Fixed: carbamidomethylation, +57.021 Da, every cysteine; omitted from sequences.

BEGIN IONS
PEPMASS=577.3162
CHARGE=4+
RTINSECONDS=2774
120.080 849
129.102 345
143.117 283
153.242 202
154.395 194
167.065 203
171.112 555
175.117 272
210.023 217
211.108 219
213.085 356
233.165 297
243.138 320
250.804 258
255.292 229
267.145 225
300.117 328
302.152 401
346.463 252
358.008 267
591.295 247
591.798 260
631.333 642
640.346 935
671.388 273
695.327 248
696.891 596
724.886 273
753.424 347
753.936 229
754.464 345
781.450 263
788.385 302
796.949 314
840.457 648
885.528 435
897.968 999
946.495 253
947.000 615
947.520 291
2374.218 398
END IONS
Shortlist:
- VAMIPDSSLISQVHLRPSAER [90%]
Mods: none
Elemental formula: C99H168N30O31S
Monoisotopic mass: 2305.2212 Da
Precursor error: +6.3 ppm
Explained intensity: 48%
Bonds covered: 10 of 20
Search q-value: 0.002
Source protein: CARMIL pleckstrin homology domain-containing protein (crml-1, Q21301)
Location: 938-958
Taxon: Caenorhabditis elegans
Observed mass: 2305.236 Da
Order taken from the database: V1-A2, S11-E20
Ions assigned: 175.12 [y1]; 640.35 [y11 2+]; 696.89 [y12 2+]; 753.42 [y13 2+]; 796.95 [y14 2+]; 840.46 [y15 2+]; 897.97 [y16 2+]; 946.50 [y17 2+]; 631.33 [y17 3+]; 171.11 [b2]; 302.15 [b3]; 947.52 [y8-H2O]; 143.12 [a2]; 213.09 [PD internal]; 300.12 [PDS internal]

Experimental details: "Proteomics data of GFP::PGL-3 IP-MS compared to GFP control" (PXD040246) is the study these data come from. Sample organism: Caenorhabditis elegans. Conditions of this sample: material: embryos; treatment: heat stress (26 °C); extract: GFP-Trap immunoprecipitation. Enzymatic digestion was performed using trypsin. Fragmentation by HCD; spectra measured on Orbitrap Exploris 480.